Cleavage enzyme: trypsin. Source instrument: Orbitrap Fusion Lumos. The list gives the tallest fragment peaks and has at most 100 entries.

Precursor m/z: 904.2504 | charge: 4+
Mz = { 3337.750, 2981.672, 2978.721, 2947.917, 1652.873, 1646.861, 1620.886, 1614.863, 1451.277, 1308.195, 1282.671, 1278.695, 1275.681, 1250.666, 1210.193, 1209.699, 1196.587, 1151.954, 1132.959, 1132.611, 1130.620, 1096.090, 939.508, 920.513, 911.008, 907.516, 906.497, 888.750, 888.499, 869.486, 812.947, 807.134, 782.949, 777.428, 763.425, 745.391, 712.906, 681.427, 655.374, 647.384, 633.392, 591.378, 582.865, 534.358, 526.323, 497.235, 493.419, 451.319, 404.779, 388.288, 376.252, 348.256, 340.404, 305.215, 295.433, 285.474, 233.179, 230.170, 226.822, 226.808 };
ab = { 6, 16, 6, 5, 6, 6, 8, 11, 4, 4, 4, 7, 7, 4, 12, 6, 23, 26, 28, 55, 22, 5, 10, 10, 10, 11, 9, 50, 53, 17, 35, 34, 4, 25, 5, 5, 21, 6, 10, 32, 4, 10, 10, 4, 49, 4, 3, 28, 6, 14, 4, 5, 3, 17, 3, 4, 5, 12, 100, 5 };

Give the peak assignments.
305.215 [intact tag], 348.256 [a1], 376.252 [b1], 404.779 [b2 2+], 451.319 [y1], 526.323 [b4 2+], 534.358 [y2-CH4SO], 582.865 [b5 2+], 591.378 [y3-CH4SO], 647.384 [b6 2+], 655.374 [y3], 681.427 [int. TFK(+304.21)], 712.906 [b7 2+], 777.428 [b8 2+], 812.947 [b9 2+], 869.486 [b10 2+], 906.497 [y5-CH4SO], 911.008 [b11-H2O 2+], 1196.587 [y7], 1209.699 [b13 2+], 1210.193 [b13 2+ isotope]

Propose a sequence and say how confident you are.
1) (+304.21)-AK(+304.21)QDLEMEALTFK(+304.21)PEEWGM(+15.99)K(+304.21) [0.99]

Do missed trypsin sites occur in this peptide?
1, on the C-terminal side of K2.

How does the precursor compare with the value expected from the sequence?
The m/z calculates to 904.2492, so the error is +1.3 ppm.

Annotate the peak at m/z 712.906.
The peak at m/z 712.906 is assigned to b7 2+, which represents the first 7 residues (AKQDLEM), charge 2+.